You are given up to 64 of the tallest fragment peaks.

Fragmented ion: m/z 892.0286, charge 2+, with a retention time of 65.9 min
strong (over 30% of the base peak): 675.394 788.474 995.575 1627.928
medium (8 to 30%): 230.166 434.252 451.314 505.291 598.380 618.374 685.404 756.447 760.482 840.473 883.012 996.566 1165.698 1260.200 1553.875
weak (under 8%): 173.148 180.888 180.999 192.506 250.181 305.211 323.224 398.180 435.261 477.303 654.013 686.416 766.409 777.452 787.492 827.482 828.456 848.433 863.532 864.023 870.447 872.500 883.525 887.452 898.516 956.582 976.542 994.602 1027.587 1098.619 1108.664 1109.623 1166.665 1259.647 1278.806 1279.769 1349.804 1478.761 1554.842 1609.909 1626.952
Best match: [TMTpro]-EALGIPAAASFK[TMTpro]
Conf.: moderate, 65%
Could also be: [TMTpro]-EALGLPAAASFK[TMTpro] (very low, 30%)
These differ only by I and L, which have the same mass.
Measured neutral mass: 1782.043 Da
Assignments (first sequence): [(995.575, "y7"), (788.474, "b5"), (675.394, "b4"), (618.374, "b3"), (434.252, "b1"), (451.314, "y1"), (505.291, "b2"), (760.482, "a5"), (1165.698, "y9"), (685.404, "y3"), (756.447, "y4"), (883.012, "prec-H2O++"), (598.380, "y2"), (1349.804, "y11"), (827.482, "y5"), (1098.619, "b9"), (1027.587, "b8"), (883.525, "prec-NH3++"), (305.211, "cleaved tag"), (898.516, "y6"), (956.582, "b7"), (1108.664, "y8"), (477.303, "a2")]

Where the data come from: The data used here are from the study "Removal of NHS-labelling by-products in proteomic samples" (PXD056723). The study's record names Homo sapiens and Bos taurus. Sample conditions: strain: Expi293; material: cell line tryptic peptides; treatment: Tris quench. enzyme=trypsin. The measurements used Orbitrap Ascend as the mass spectrometer and HCD for fragmentation.